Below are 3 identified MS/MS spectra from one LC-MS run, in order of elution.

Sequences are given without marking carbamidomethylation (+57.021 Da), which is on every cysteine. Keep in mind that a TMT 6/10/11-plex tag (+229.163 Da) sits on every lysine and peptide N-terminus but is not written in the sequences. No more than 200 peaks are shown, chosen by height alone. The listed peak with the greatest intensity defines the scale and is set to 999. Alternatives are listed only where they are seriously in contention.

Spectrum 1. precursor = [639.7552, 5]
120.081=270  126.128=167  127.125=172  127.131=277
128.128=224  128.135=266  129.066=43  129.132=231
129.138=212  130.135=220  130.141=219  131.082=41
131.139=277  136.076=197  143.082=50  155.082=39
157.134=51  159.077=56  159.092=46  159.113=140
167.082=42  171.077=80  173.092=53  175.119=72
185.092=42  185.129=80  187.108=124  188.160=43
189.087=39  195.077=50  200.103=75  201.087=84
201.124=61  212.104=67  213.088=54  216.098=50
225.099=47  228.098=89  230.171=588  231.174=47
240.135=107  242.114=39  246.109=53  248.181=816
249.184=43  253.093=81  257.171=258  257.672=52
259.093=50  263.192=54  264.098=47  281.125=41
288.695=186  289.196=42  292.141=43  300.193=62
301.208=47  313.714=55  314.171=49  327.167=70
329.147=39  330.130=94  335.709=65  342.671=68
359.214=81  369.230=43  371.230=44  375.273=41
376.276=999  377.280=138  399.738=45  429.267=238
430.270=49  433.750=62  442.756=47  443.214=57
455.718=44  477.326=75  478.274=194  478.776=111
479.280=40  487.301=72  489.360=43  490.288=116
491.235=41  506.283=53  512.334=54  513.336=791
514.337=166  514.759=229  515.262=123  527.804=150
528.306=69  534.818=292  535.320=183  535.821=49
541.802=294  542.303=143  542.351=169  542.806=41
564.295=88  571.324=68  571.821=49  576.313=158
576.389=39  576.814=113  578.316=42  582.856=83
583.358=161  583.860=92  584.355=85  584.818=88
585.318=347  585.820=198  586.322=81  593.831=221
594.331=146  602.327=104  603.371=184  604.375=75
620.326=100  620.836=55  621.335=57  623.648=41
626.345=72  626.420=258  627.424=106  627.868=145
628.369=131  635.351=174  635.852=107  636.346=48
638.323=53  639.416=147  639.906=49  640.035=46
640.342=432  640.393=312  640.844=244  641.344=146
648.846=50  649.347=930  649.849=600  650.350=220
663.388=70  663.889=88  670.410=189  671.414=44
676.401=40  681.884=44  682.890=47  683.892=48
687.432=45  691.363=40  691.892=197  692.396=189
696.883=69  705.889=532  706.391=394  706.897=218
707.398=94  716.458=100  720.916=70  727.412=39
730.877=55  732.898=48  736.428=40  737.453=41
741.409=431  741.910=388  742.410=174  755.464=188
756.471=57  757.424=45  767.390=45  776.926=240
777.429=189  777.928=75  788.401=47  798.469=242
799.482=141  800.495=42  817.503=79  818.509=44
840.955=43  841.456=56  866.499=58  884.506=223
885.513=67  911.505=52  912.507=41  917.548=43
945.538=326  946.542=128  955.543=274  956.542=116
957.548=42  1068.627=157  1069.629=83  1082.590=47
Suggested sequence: AQIQQFHSQIAAQTSASVLAEELHK with an M+1 precursor
Assignment confidence: confident
Chemical formula: C135[13C]8H231N37[15N]2O43
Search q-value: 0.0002
Taxon: Homo sapiens
Peak labels:
m/z 120.081: imm F
m/z 126.128: tag reporter
m/z 127.125: tag reporter
m/z 127.131: tag reporter
m/z 128.128: tag reporter
m/z 128.135: tag reporter
m/z 129.132: tag reporter
m/z 129.138: tag reporter
m/z 130.135: tag reporter
m/z 130.141: tag reporter
m/z 131.082: int SA-CO
m/z 131.139: tag reporter
m/z 143.082: int AA
m/z 157.134: int IA-CO
m/z 159.077: int SA
m/z 159.113: int SV-CO
m/z 171.077: int TS-H2O
m/z 173.092: int AE-CO
m/z 185.129: int IA
m/z 187.108: int SV
m/z 189.087: int TS
m/z 200.103: int AQ
m/z 201.087: int AE
m/z 216.098: int SQ
m/z 225.099: int HS
m/z 228.098: int SAS-H2O
m/z 230.171: whole tag
m/z 231.174: whole tag+i
m/z 246.109: int SAS
m/z 257.171: y2²⁺
m/z 257.672: y2²⁺+i
m/z 259.093: int EE
m/z 300.193: int SVL
m/z 301.208: b1
m/z 313.714: y3²⁺
m/z 314.171: int LAE
m/z 330.130: int AEE
m/z 369.230: y4-H2O²⁺
m/z 371.230: int ASVL
m/z 376.276: y1
m/z 377.280: y1+i
m/z 429.267: b2
m/z 430.270: b2+i
m/z 433.750: y5-H2O²⁺
m/z 442.756: y5²⁺
m/z 443.214: int LAEE
m/z 478.274: y6²⁺
m/z 478.776: y6²⁺+i
m/z 479.280: y6²⁺+2i
m/z 513.336: y2
m/z 514.337: y2+i
m/z 534.818: y7²⁺
m/z 535.320: y7²⁺+i
m/z 535.821: y7²⁺+2i
m/z 541.802: b7²⁺
m/z 542.303: b7²⁺+i
m/z 542.351: b3
m/z 542.806: b7²⁺+2i
m/z 576.313: b8-H2O²⁺
m/z 576.814: b8-H2O²⁺+i
m/z 585.318: b8²⁺
m/z 585.820: b8²⁺+i
m/z 586.322: b8²⁺+2i
m/z 626.420: y3
m/z 627.424: y3+i
m/z 627.868: y9²⁺
m/z 628.369: y9²⁺+i
m/z 649.347: b9²⁺
m/z 649.849: b9²⁺+i
m/z 650.350: b9²⁺+2i
m/z 663.388: y10²⁺
m/z 663.889: y10²⁺+i
m/z 670.410: b4
m/z 671.414: b4+i
m/z 696.883: b10-H2O²⁺
m/z 705.889: b10²⁺
m/z 706.391: b10²⁺+i
m/z 706.897: b10²⁺+2i
m/z 707.398: b10²⁺+3i
m/z 732.898: b11-NH3²⁺
m/z 737.453: y4-H2O
m/z 741.409: b11²⁺
m/z 741.910: b11²⁺+i
m/z 742.410: b11²⁺+2i
m/z 755.464: y4
m/z 756.471: y4+i
m/z 757.424: y12²⁺
m/z 776.926: b12²⁺
m/z 777.429: b12²⁺+i
m/z 777.928: b12²⁺+2i
m/z 798.469: b5
m/z 840.955: b13²⁺
m/z 841.456: b13²⁺+i
m/z 866.499: y5-H2O
m/z 884.506: y5
m/z 885.513: y5+i
m/z 917.548: a6
m/z 945.538: b6
m/z 946.542: b6+i
m/z 955.543: y6
m/z 956.542: y6+i
m/z 957.548: y6+2i
m/z 1068.627: y7
m/z 1069.629: y7+i
m/z 1082.590: b7

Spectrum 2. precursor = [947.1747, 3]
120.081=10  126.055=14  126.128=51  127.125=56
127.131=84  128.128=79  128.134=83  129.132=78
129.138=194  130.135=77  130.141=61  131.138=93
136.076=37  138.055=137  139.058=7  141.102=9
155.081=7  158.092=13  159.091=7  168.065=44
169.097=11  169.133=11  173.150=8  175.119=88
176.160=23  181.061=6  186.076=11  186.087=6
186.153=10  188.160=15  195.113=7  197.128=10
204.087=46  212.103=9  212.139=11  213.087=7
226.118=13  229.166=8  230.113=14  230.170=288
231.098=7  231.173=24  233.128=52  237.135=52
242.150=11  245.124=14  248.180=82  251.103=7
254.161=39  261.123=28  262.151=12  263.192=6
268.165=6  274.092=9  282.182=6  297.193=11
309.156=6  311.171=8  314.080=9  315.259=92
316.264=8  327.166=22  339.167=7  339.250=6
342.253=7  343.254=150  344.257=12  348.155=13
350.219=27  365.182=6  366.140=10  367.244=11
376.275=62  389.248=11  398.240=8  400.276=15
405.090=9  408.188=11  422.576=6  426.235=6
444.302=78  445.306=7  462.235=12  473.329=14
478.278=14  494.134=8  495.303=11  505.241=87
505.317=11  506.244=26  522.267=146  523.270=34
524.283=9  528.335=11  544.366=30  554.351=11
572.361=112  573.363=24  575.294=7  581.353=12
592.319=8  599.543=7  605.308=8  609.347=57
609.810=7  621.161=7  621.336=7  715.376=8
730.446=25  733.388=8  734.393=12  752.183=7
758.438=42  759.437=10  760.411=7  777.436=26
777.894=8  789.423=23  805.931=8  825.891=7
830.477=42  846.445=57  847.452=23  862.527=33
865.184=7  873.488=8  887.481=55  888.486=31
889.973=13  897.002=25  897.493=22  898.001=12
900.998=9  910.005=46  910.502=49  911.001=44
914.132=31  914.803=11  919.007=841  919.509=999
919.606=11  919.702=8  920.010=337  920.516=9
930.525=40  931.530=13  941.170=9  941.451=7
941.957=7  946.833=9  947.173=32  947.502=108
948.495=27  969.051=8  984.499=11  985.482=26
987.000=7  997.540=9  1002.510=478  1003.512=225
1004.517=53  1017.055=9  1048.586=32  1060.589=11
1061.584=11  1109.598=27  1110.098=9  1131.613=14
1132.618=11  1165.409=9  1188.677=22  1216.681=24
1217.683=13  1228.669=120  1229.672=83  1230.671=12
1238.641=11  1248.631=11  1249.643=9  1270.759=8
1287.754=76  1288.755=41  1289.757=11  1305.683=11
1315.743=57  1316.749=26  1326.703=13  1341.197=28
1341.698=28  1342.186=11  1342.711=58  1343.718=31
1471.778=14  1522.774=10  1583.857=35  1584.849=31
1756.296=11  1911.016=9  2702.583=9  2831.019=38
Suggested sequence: ITQWEDPRLQNPAITGPAVPYSR with an M+1 precursor
Assignment confidence: confident
Chemical formula: C125[13C]4H201N34[15N]O37
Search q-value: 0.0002
Taxon: Homo sapiens
Peak labels:
m/z 126.128: tag reporter
m/z 127.125: tag reporter
m/z 127.131: tag reporter
m/z 128.128: tag reporter
m/z 128.134: tag reporter
m/z 129.132: tag reporter
m/z 129.138: tag reporter
m/z 130.135: tag reporter
m/z 130.141: tag reporter
m/z 131.138: tag reporter
m/z 136.076: imm Y
m/z 141.102: int PA-CO
m/z 155.081: int GP
m/z 158.092: y1-NH3
m/z 159.091: imm W
m/z 169.097: int PA
m/z 169.133: int VP-CO
m/z 175.119: y1
m/z 197.128: int VP
m/z 212.103: int NP
m/z 213.087: int DP
m/z 226.118: int GPA
m/z 230.113: int TQ
m/z 230.170: whole tag
m/z 231.173: whole tag+i
m/z 233.128: int PY-CO
m/z 242.150: int LQ
m/z 245.124: y2-NH3
m/z 251.103: int YS
m/z 254.161: int PR
m/z 261.123: int PY
m/z 262.151: y2
m/z 268.165: int PAV
m/z 282.182: int PAI
m/z 311.171: y5²⁺
m/z 315.259: a1
m/z 316.264: a1+i
m/z 327.166: int TGPA
m/z 343.254: b1
m/z 344.257: b1+i
m/z 348.155: int PYS
m/z 367.244: int PRL
m/z 408.188: y3-NH3
m/z 444.302: b2
m/z 445.306: b2+i
m/z 495.303: int PRLQ
m/z 505.241: y4-NH3
m/z 506.244: y4-NH3+i
m/z 522.267: y4
m/z 523.270: y4+i
m/z 544.366: a3
m/z 554.351: b3-H2O
m/z 572.361: b3
m/z 573.363: b3+i
m/z 609.347: int PRLQN
m/z 621.336: y5
m/z 730.446: a4
m/z 758.438: b4
m/z 759.437: b4+i
m/z 789.423: y7
m/z 805.931: b11²⁺
m/z 846.445: y8
m/z 847.452: y8+i
m/z 887.481: b5
m/z 888.486: b5+i
m/z 889.973: b13²⁺
m/z 910.005: y17-H2O²⁺
m/z 910.502: y17-H2O²⁺+i
m/z 911.001: y17-H2O²⁺+2i
m/z 919.007: y17²⁺
m/z 919.509: y17²⁺+i
m/z 920.010: y17²⁺+2i
m/z 920.516: y17²⁺+3i
m/z 941.170: prec-NH3³⁺
m/z 984.499: b6-H2O
m/z 985.482: b6-NH3
m/z 1002.510: b6
m/z 1003.512: b6+i
m/z 1004.517: b6+2i
m/z 1109.598: b18²⁺
m/z 1110.098: b18²⁺+i
m/z 1131.613: y11
m/z 1132.618: y11+i
m/z 1228.669: y12
m/z 1229.672: y12+i
m/z 1230.671: y12+2i
m/z 1238.641: b8-NH3
m/z 1248.631: y22²⁺
m/z 1342.711: y13
m/z 1343.718: y13+i
m/z 1583.857: y15
m/z 1584.849: y15+i

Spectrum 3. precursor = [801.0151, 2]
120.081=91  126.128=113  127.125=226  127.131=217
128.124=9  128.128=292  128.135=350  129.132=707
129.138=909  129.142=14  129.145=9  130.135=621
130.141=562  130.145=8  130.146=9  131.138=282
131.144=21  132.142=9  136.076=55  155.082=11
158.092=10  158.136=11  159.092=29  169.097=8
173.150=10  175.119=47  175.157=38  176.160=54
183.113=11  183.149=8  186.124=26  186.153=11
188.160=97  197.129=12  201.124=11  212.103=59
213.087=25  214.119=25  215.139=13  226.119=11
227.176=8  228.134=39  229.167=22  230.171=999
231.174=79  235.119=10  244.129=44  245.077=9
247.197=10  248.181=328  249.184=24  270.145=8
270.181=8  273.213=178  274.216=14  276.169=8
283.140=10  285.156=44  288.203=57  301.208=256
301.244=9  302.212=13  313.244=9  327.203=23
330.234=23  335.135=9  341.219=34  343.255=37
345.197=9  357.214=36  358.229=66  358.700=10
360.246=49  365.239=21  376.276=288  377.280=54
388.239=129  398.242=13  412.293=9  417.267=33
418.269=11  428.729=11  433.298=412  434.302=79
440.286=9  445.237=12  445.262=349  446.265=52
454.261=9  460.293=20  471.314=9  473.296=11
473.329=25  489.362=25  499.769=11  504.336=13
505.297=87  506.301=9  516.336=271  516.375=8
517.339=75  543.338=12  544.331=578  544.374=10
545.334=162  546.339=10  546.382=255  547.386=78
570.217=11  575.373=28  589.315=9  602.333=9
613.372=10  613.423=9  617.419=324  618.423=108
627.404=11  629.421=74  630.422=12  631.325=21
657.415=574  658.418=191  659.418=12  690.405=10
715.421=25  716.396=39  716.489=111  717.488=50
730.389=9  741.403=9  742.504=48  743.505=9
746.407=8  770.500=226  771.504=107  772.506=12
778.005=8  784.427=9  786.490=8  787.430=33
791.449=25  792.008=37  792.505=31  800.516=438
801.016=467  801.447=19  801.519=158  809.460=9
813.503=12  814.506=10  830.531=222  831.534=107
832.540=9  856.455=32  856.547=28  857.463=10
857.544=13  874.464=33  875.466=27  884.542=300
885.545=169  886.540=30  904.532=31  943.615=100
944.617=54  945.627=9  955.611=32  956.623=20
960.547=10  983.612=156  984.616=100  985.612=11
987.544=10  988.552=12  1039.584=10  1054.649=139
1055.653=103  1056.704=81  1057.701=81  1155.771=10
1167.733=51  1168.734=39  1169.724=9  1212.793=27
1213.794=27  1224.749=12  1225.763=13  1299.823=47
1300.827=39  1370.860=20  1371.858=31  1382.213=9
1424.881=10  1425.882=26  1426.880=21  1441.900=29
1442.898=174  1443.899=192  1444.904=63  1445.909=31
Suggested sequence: ASGVLINVALGK with an M+1 precursor
Assignment confidence: confident
Chemical formula: C67[13C]8H132N16[15N]2O19
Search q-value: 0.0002
Taxon: Homo sapiens
Peak labels:
m/z 126.128: tag reporter
m/z 127.125: tag reporter
m/z 127.131: tag reporter
m/z 128.124: tag reporter
m/z 128.128: tag reporter
m/z 128.135: tag reporter
m/z 129.132: tag reporter
m/z 129.138: tag reporter
m/z 129.142: tag reporter
m/z 129.145: tag reporter
m/z 130.135: tag reporter
m/z 130.141: tag reporter
m/z 130.145: tag reporter
m/z 130.146: tag reporter
m/z 131.138: tag reporter
m/z 131.144: tag reporter
m/z 132.142: tag reporter+i
m/z 186.124: int NV-CO
m/z 214.119: int NV
m/z 226.119: int SGV-H2O
m/z 227.176: int LI
m/z 228.134: int IN
m/z 230.171: whole tag
m/z 231.174: whole tag+i
m/z 244.129: int SGV
m/z 270.181: int GVL
m/z 273.213: a1
m/z 274.216: a1+i
m/z 285.156: int NVA
m/z 301.208: b1
m/z 302.212: b1+i
m/z 327.203: int INV
m/z 341.219: int LIN
m/z 357.214: int SGVL
m/z 360.246: a2
m/z 376.276: y1
m/z 377.280: y1+i
m/z 388.239: b2
m/z 398.242: int INVA
m/z 417.267: a3
m/z 418.269: a3+i
m/z 433.298: y2
m/z 434.302: y2+i
m/z 440.286: int VLIN
m/z 445.262: b3
m/z 446.265: b3+i
m/z 516.336: a4
m/z 517.339: a4+i
m/z 544.331: b4
m/z 545.334: b4+i
m/z 546.339: b4+2i
m/z 546.382: y3
m/z 547.386: y3+i
m/z 617.419: y4
m/z 618.423: y4+i
m/z 629.421: a5
m/z 630.422: a5+i
m/z 657.415: b5
m/z 658.418: b5+i
m/z 659.418: b5+2i
m/z 716.489: y5
m/z 717.488: y5+i
m/z 742.504: a6
m/z 743.505: a6+i
m/z 770.500: b6
m/z 771.504: b6+i
m/z 772.506: b6+2i
m/z 792.008: prec-NH3²⁺
m/z 792.505: prec-NH3²⁺+i
m/z 800.516: prec²⁺
m/z 801.016: prec²⁺+i
m/z 801.519: prec²⁺+2i
m/z 813.503: y6-NH3
m/z 814.506: y6-NH3+i
m/z 830.531: y6
m/z 831.534: y6+i
m/z 832.540: y6+2i
m/z 856.547: a7
m/z 857.544: a7+i
m/z 884.542: b7
m/z 885.545: b7+i
m/z 943.615: y7
m/z 944.617: y7+i
m/z 945.627: y7+2i
m/z 955.611: a8
m/z 983.612: b8
m/z 984.616: b8+i
m/z 985.612: b8+2i
m/z 1054.649: b9
m/z 1055.653: b9+i
m/z 1056.704: y8
m/z 1057.701: y8+i
m/z 1155.771: y9
m/z 1167.733: b10
m/z 1168.734: b10+i
m/z 1212.793: y10
m/z 1213.794: y10+i
m/z 1224.749: b11
m/z 1225.763: b11+i
m/z 1299.823: y11
m/z 1300.827: y11+i

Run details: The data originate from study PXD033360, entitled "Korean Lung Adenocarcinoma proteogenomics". This one is from Homo sapiens. The sample was digested using trypsin. MS2 spectra: HCD, acquired on Q Exactive.